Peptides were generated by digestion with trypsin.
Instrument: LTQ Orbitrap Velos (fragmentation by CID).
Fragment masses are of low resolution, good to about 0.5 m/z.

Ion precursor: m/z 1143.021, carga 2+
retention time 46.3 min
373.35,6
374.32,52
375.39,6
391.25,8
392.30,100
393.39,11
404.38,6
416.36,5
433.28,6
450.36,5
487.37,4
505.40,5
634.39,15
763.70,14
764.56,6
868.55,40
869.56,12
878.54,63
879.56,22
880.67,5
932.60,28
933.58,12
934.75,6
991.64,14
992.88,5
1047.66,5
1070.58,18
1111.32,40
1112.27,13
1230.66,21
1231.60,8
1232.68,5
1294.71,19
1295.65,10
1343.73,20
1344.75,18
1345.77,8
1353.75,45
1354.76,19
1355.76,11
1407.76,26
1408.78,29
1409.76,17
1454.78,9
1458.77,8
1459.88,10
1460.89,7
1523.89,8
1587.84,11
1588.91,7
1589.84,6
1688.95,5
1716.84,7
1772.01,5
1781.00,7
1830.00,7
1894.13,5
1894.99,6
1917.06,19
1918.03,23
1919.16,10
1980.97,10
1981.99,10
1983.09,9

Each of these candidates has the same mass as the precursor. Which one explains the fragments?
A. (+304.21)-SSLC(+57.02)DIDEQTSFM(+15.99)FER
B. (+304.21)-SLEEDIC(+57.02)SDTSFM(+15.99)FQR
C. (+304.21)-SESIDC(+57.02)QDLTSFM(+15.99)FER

(+304.21)-SLEEDIC(+57.02)SDTSFM(+15.99)FQR (B). Ion matches (b and y): 4 for A, 17 for B and 4 for C.

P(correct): 99%
Assignments: 450.36 [y3]; 932.60 [y7]; 1047.66 [y8]; 1294.71 [y10]; 1407.76 [y11]; 1781.00 [y14]; 1894.13 [y15]; 392.30 [b1]; 505.40 [b2]; 634.39 [b3]; 763.70 [b4]; 878.54 [b5]; 991.64 [b6]; 1353.75 [b9]; 1454.78 [b10]; 1688.95 [b12]; 433.28 [y3-NH3]; 487.37 [b2-H2O]; 1523.89 [b11-H2O]; 393.39 [b1 M+1]; 764.56 [b4 M+1]; 879.56 [b5 M+1]; 933.58 [y7 M+1]; 1295.65 [y10 M+1]; 1354.76 [b9 M+1]; 1894.99 [y15 M+1]